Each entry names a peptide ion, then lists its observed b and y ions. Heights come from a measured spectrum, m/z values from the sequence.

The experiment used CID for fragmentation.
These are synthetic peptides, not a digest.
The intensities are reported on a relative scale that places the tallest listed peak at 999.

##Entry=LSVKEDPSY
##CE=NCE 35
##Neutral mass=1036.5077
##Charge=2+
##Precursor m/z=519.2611
  m/z (Th)      Abund        ion
   182.081        509        y1+
   201.123        160        b2+
   269.113         90        y2+
   300.192         20        b3+
   366.166        390        y3+
   385.208         50       b7++
   419.203        230       y7++
   428.287        519        b4+
   462.719         20       y8++
   481.193         70        y4+
   557.329         70        b5+
   610.235         30        y5+
   672.356        450        b6+
   738.330        220        y6+
   769.409        120        b7+
   837.399        579        y7+
   856.441        999        b8+
   924.431        140        y8+
$$$$

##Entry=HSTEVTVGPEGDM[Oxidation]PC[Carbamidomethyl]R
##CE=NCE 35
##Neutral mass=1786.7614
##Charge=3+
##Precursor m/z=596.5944
  m/z (Th)      Abund        ion
   175.119         10        y1+
   216.605         10       y3++
   290.123         20       y4++
   328.156         30       b6++
   335.150         10        y2+
   376.147         40       y6++
   377.690         50       b7++
   406.201        190       b8++
   432.202        260        y3+
   440.668         30       y7++
   455.188         30        b4+
   489.194        819       y8++
   517.705        999       y9++
   519.249         70      b10++
   547.759         80      b11++
   554.257        130        b5+
   567.239        200      y10++
   579.238         60        y4+
   617.763         70      y11++
   655.305        150        b6+
   678.790        320      b13++
   694.265         90        y5+
   751.286        140        y6+
   754.373        509        b7+
   807.332        140      b15++
   811.394        390        b8+
   880.329         60        y7+
   977.382        180        y8+
  1034.403        170        y9+
  1037.490         30       b10+
$$$$

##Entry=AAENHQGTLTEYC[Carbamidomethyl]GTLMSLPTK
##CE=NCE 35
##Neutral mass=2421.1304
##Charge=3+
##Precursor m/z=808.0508
  m/z (Th)      Abund        ion
   345.213        588        y3+
   395.231         24       y7++
   458.297        470        y4+
   512.246         47      b10++
   523.226         24        b5+
   545.329        458        y5+
   554.280        141      y10++
   576.768        118      b11++
   635.812        165      y11++
   651.284         35        b6+
   658.299        282      b12++
   676.370        599        y6+
   700.333         35      y12++
   708.306         24        b7+
   738.315        235      b13++
   750.857         82      y13++
   766.825        106      b14++
   789.454        235        y7+
   817.349         82      b15++
   873.891        505      b16++
   886.434         24      y16++
   890.502        129        y8+
   922.438        153        b9+
   939.411        505      b17++
   947.523        540        y9+
   950.463         24      y17++
   982.927        987      b18++
  1023.485         82       b10+
  1039.469        999      b19++
  1087.996         35      b20++
  1107.554        376       y10+
  1138.520        141      b21++
  1140.535         24      y20++
  1152.528        165       b11+
  1270.617        165       y11+
  1315.591         82       b12+
  1399.660         35       y12+
  1500.707         12       y13+
$$$$